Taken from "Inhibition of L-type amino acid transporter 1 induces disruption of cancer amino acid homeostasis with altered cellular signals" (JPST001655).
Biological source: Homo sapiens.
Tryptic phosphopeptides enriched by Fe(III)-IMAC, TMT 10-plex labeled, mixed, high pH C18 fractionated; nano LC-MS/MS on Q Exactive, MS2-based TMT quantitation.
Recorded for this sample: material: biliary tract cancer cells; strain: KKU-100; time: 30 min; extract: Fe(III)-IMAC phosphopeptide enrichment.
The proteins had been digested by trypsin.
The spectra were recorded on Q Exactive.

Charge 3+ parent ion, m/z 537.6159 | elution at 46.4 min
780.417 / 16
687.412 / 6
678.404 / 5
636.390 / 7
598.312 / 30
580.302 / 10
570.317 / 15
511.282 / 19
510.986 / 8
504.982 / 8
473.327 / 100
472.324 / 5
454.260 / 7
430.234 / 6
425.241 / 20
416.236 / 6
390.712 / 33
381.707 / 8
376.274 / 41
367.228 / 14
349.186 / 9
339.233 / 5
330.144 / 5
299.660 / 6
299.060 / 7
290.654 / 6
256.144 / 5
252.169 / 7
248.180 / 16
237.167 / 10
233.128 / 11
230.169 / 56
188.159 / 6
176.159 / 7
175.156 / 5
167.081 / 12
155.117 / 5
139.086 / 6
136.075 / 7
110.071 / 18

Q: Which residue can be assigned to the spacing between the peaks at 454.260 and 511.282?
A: Observed difference: 57.022. Matching residue: glycine (G). Residue mass: 57.021.

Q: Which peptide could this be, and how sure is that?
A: [+229.1629]-HSGSIS[+79.9663]PYPK[+229.1629]
P(correct): 98%
Runners-up: none in contention

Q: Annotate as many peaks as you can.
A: 376.274: y1, 473.327: y2, 237.167: y2^2+, 636.390: y3, 367.228: b1, 454.260: b2, 511.282: b3, 256.144: b3^2+, 598.312: b4, 299.660: b4^2+, 580.302: b4-H2O, 290.654: b4-H2O^2+, 780.417: b6-H3PO4, 390.712: b6-H3PO4^2+, 339.233: a1, 570.317: a4, 110.071: Imm-H, 136.075: Imm-Y, 230.169: tag ion